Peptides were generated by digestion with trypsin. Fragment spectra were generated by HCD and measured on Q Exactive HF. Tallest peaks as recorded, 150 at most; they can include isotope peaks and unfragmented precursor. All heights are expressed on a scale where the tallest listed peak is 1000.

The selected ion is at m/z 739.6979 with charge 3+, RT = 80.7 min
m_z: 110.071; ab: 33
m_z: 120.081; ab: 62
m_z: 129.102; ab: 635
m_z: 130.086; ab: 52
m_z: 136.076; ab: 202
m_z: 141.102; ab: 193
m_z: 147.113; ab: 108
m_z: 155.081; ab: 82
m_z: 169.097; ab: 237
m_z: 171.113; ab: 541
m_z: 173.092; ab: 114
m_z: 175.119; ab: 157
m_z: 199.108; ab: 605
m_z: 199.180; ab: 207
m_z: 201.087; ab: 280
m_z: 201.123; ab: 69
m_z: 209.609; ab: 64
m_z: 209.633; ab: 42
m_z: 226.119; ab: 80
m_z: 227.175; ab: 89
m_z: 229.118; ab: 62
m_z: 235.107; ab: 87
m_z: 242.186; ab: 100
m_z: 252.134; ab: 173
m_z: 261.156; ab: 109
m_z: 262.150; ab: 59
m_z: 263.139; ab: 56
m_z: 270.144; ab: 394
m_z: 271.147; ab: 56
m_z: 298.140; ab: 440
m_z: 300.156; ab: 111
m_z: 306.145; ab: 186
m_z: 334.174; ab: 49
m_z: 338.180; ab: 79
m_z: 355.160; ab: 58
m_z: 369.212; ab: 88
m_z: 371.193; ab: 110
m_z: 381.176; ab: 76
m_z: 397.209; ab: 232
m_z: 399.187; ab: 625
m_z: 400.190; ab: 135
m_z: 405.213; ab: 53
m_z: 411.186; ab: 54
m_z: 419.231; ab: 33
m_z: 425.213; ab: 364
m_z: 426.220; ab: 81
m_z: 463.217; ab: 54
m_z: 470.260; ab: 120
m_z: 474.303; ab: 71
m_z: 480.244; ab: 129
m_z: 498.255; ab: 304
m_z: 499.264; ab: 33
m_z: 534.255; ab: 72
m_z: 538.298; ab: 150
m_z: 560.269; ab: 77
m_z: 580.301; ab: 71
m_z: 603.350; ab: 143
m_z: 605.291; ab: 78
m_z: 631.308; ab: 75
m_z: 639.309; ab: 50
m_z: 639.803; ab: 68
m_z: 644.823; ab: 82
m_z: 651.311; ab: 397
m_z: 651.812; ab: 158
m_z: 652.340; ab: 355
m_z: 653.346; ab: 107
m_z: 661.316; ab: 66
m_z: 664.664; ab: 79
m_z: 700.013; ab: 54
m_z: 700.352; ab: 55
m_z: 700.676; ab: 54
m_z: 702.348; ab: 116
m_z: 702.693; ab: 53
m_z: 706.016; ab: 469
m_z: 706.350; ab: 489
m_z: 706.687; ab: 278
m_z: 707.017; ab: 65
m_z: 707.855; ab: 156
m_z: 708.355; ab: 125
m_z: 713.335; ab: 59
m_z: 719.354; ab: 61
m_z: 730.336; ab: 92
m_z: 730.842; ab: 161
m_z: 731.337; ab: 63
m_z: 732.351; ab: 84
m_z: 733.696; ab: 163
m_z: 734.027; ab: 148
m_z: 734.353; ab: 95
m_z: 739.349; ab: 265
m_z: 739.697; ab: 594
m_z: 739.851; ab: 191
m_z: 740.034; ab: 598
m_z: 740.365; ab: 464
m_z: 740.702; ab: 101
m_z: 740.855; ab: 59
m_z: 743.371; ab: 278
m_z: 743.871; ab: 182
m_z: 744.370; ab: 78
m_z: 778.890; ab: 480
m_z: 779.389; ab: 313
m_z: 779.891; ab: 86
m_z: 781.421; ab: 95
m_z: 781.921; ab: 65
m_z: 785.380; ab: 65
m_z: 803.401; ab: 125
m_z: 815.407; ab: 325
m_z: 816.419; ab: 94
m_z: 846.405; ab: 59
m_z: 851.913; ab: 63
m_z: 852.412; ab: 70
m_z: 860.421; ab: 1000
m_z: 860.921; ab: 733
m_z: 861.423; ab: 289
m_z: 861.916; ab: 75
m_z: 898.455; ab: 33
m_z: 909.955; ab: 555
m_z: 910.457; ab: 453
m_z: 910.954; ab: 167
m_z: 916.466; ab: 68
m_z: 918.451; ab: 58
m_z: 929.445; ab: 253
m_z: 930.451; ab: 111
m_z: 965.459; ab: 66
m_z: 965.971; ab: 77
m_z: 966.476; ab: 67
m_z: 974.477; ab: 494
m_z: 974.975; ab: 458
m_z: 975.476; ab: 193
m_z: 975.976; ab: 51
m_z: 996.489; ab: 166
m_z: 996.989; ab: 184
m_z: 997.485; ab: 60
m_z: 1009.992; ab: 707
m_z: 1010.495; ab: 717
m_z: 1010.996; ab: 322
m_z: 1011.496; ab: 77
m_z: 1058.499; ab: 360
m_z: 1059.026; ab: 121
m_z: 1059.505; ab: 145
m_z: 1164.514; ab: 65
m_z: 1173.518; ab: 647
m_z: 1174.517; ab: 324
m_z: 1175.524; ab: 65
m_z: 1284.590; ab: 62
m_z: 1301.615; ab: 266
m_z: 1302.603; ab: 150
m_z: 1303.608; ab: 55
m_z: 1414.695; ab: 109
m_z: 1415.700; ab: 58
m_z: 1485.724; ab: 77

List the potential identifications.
{"TPAEVYAALKDENYNISYR": 0.99}

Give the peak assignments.
175.119 → y1
338.180 → y2
425.213 → y3
538.298 → y4
652.340 → y5
815.407 → y6
929.445 → y7
1058.499 → y8
1173.518 → y9
1301.615 → y10
651.311 → y10(2+)
1414.695 → y11
707.855 → y11(2+)
1485.724 → y12
743.371 → y12(2+)
778.890 → y13(2+)
860.421 → y14(2+)
909.955 → y15(2+)
974.477 → y16(2+)
1009.992 → y17(2+)
706.016 → y18(3+)
199.108 → b2
270.144 → b3
399.187 → b4
498.255 → b5
661.316 → b6
732.351 → b7
803.401 → b8
916.466 → b9
580.301 → b11(2+)
644.823 → b12(2+)
1284.590 → y10-NH3
851.913 → y14-NH3(2+)
965.459 → y16-H2O(2+)
252.134 → b3-H2O
381.176 → b4-H2O
480.244 → b5-H2O
785.380 → b8-H2O
171.113 → a2
371.193 → a4
470.260 → a5
733.696 → p-H2O(3+)
739.697 → p(3+)
141.102 → int. PA-CO
169.097 → int. PA
173.092 → int. AE-CO
201.087 → int. AE
201.123 → int. IS
229.118 → int. EV
235.107 → int. YA
242.186 → int. LK
263.139 → int. VY
298.140 → int. PAE
300.156 → int. AEV
306.145 → int. YAA
334.174 → int. VYA
397.209 → int. PAEV
405.213 → int. VYAA
419.231 → int. YAAL
463.217 → int. AEVY
560.269 → int. PAEVY
631.308 → int. PAEVYA
136.076 → imm Y
271.147 → b3+i
400.190 → b4+i
426.220 → y3+i
651.812 → y10(2+)+i
653.346 → y5+i
706.350 → y18(3+)+i
706.687 → y18(3+)+2i
707.017 → y18(3+)+3i
708.355 → y11(2+)+i
734.027 → p-H2O(3+)+i
740.034 → p(3+)+i
740.365 → p(3+)+2i
740.702 → p(3+)+3i
743.871 → y12(2+)+i
744.370 → y12(2+)+2i
779.389 → y13(2+)+i
779.891 → y13(2+)+2i
852.412 → y14-NH3(2+)+i
860.921 → y14(2+)+i
861.423 → y14(2+)+2i
910.457 → y15(2+)+i
910.954 → y15(2+)+2i
930.451 → y7+i
974.975 → y16(2+)+i
975.476 → y16(2+)+2i
975.976 → y16(2+)+3i
1010.495 → y17(2+)+i
1010.996 → y17(2+)+2i
1011.496 → y17(2+)+3i
1059.505 → y8+i
1174.517 → y9+i
1175.524 → y9+2i
1415.700 → y11+i